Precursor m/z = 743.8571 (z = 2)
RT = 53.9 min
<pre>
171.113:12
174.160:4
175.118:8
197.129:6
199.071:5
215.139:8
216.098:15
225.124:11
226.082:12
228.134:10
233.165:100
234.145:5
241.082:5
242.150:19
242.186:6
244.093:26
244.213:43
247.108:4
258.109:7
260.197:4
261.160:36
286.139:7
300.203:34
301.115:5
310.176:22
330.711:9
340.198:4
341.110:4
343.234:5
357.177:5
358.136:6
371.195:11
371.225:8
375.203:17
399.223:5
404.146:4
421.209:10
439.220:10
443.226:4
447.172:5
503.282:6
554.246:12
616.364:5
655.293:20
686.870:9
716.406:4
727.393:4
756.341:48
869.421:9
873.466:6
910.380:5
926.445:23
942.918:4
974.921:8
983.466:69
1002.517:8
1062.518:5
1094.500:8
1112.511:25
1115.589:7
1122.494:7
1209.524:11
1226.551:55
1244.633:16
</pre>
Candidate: FLNEGGITTDEYK
Assignment confidence: 99%
Molecular formula: C66H99N15O24 | Mass error: +0.6 ppm | Intensity explained: 65% | Backbone bonds with an ion: 10 of 12 | Protein's organism: Entamoeba histolytica | Precursor neutral mass: 1485.700 Da
Interpreted peaks: 233.165: a2+ | 983.466: y9+ | 1226.551: y11+ | 756.341: y6+ | 261.160: b2+ | 244.093: int(NE) | 1112.511: y10+ | 926.445: y8+ | 310.176: y2+ | 655.293: y5+ | 375.203: b3+ | 216.098: int(NE-CO) | 226.082: int(NE-H2O) | 554.246: y4+ | 171.113: int(GI) | 1209.524: y11-NH3+ | 228.134: int(LN) | 421.209: y3-H2O+ | 439.220: y3+ | 869.421: y7+ | 1094.500: y10-H2O+ | 215.139: int(IT) | 358.136: int(NEGG) | 197.129: int(IT-H2O) | 357.177: int(LNE) | 447.172: int(TTDE) | 301.115: int(NEG)

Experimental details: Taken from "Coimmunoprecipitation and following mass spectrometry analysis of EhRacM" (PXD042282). Species: Entamoeba histolytica HM-1:IMSS. Recorded for this sample: strain: HM-1:IMSS; material: trophozoites; genotype: HA-EhRacM overexpression; treatment: DSP crosslinking; medium: BIS medium; extract: anti-HA co-immunoprecipitation eluate. Proteins were subjected to digestion with trypsin. For these measurements the instrument was Orbitrap Fusion Lumos.